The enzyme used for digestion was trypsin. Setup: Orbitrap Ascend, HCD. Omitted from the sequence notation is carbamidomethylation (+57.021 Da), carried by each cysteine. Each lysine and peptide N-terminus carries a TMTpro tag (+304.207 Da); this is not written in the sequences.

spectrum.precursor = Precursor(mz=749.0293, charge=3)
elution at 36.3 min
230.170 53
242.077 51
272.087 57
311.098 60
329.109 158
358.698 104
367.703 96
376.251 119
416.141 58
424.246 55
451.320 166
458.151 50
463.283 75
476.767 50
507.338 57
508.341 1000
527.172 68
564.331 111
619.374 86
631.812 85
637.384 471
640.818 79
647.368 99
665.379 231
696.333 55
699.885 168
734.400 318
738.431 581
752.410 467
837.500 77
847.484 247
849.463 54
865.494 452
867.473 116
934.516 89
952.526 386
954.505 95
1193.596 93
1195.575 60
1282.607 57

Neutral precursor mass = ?
Multiplying (m/z − 1.00728) by 3 gives a neutral mass of 2244.066 Da.

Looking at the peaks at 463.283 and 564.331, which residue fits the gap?
They sit 101.048 apart, and that matches threonine (T) (residue mass 101.048).

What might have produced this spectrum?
{"ASTTSLSGS[Phospho]DSETEGK": "strong, 95%"}

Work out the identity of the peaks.
y1 = 451.32, y2 = 508.34, y3 = 637.38, y4 = 738.43, y5 = 867.47, y6 = 954.51, b1 = 376.25, b2 = 463.28, b3 = 564.33, b4 = 665.38, b5 = 752.41, b6 = 865.49, b7 = 952.53, y3-H2O = 619.37, y5-H2O = 849.46, y9-H3PO4 = 1195.58, y10-H3PO4 = 1282.61, b4-H2O = 647.37, b5-H2O = 734.40, b6-H2O = 847.48, b7-H2O = 934.52, b10-H3PO4 = 1193.60, a6 = 837.50

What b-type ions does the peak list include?
b1, b2, b3, b4, b5, b6 and b7.